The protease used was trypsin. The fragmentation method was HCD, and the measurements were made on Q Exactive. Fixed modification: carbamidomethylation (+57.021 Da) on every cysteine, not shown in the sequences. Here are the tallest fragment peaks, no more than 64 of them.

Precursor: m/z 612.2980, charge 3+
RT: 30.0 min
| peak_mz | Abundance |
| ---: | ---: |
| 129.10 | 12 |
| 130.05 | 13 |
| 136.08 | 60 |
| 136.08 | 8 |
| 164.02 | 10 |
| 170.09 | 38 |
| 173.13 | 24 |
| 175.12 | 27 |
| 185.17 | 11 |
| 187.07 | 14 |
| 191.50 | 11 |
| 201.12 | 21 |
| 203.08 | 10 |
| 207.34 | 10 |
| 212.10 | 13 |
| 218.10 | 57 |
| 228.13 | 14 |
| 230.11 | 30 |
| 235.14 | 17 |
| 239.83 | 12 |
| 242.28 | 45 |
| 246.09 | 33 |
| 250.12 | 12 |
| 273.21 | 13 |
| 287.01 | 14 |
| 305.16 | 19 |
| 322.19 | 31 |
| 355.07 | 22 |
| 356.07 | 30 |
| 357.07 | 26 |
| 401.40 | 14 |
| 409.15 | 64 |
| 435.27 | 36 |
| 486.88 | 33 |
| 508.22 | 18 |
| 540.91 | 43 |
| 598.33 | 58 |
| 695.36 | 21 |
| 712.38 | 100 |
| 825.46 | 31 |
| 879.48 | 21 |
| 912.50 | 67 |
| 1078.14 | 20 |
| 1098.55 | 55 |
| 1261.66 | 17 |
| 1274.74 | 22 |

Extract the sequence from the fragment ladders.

Precursor m/z = 612.2980, charge = 3+, neutral mass = 1833.872 Da.

y series, read from the C-terminus, starting from water plus a proton (19.018):
y1 175.12: +156.10 = R
y2 322.19: +147.07 = F
y3 435.27: +113.08 = L/I
y4 598.33: +163.06 = Y
y5 712.38: +114.05 = N
y6 825.46: +113.08 = L/I
y7 912.50: +87.04 = S
y9 1098.55: +186.05 = a gap that may be A + D, or E + G (this step gives no order)
Step from the final y ion to the whole peptide (MH+): 736.33 = a stretch of undetermined residues

The b ions, taken from the N-terminus, build up from a proton (1.007):
b2 246.09: +245.08 = a gap that may be M + N (this step gives no order)
b3 409.15: +163.06 = Y
b4 508.22: +99.07 = V

Joining the ladders at b 508.22 and y 1098.55: 229.12 = a gap that may be Q + T (this step gives no order)

Sequence with mass gaps: <245.08>YV<229.12><186.05>SLNYLFR. L = Leu or Ile.

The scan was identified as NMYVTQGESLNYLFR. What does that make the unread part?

NM weighs 245.083, for the gap of 245.08.
TQ weighs 229.106, for the gap of 229.12.
GE weighs 186.064, for the gap of 186.05.
Total: 1833.872 Da calculated, 1833.872 Da from the precursor.

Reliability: 0.99
Annotation: 136.08 (imm(Y)), 173.13 (int(VT-CO)), 175.12 (y1), 187.07 (int(GE)), 201.12 (int(VT)), 212.10 (int(TQ-H2O)), 218.10 (a2), 228.13 (int(LN)), 230.11 (int(TQ)), 246.09 (b2), 305.16 (y2-NH3), 322.19 (y2), 409.15 (b3), 435.27 (y3), 508.22 (b4), 598.33 (y4), 712.38 (y5), 825.46 (y6), 912.50 (y7), 1098.55 (y9)